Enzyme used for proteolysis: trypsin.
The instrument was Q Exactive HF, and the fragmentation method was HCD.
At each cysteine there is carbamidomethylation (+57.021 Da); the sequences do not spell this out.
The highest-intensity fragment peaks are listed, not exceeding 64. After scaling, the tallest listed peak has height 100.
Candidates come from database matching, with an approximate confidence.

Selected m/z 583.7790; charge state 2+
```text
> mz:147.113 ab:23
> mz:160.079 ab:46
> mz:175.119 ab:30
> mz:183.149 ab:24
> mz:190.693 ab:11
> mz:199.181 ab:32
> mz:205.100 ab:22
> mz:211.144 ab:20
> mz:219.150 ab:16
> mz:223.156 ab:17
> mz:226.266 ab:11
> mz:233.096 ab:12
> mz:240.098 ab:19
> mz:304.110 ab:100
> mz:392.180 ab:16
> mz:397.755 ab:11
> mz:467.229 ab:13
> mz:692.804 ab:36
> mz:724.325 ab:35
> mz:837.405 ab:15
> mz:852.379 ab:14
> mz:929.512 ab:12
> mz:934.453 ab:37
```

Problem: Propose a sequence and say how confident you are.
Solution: MTPLEQYER, near certain, 99%

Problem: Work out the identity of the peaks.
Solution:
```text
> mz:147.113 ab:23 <?>
> mz:160.079 ab:46 <?>
> mz:175.119 ab:30 <y1>
> mz:183.149 ab:24 <?>
> mz:190.693 ab:11 <?>
> mz:199.181 ab:32 <?>
> mz:205.100 ab:22 <a2>
> mz:211.144 ab:20 <?>
> mz:219.150 ab:16 <?>
> mz:223.156 ab:17 <?>
> mz:226.266 ab:11 <?>
> mz:233.096 ab:12 <b2>
> mz:240.098 ab:19 <?>
> mz:304.110 ab:100 <?>
> mz:392.180 ab:16 <?>
> mz:397.755 ab:11 <?>
> mz:467.229 ab:13 <y3>
> mz:692.804 ab:36 <?>
> mz:724.325 ab:35 <y5>
> mz:837.405 ab:15 <y6>
> mz:852.379 ab:14 <?>
> mz:929.512 ab:12 <?>
> mz:934.453 ab:37 <y7>
```

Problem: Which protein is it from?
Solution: Amyloid beta precursor like protein 1 (APLP1, A0A3Q1N609), residues 533 to 541.

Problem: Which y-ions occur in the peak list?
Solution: y1, y3, y5, y6 and y7.

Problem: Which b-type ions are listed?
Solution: b2.